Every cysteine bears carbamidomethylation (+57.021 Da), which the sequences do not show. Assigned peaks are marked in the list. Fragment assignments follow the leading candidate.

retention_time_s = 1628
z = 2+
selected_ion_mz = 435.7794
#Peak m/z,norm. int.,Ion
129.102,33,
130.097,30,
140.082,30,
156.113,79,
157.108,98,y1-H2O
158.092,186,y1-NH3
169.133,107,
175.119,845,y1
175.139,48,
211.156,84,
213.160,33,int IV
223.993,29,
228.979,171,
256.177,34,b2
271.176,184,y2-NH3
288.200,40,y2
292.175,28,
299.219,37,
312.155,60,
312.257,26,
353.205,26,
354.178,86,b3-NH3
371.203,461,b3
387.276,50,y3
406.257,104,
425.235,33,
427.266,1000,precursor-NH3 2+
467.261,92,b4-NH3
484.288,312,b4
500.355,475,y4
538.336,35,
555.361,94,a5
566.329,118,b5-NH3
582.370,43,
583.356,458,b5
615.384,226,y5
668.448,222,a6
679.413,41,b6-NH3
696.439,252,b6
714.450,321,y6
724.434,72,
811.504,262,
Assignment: RVDIVLR
How sure: secure, 99%
Modifications: none
Mass error: -0.5 ppm
Intensity explained: 81%
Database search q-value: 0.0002
Neutral mass: 869.544 Da
Stretches of unproven order: none

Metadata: Sample conditions: organism: Metallosphaera javensis and Candidatus Micrarchaeota ARM-1; material: whole cells; treatment: co-culture with symbiont ARM-1. Proteins were cut into peptides with trypsin. Instrument: Orbitrap Exploris 480 (fragmentation by HCD).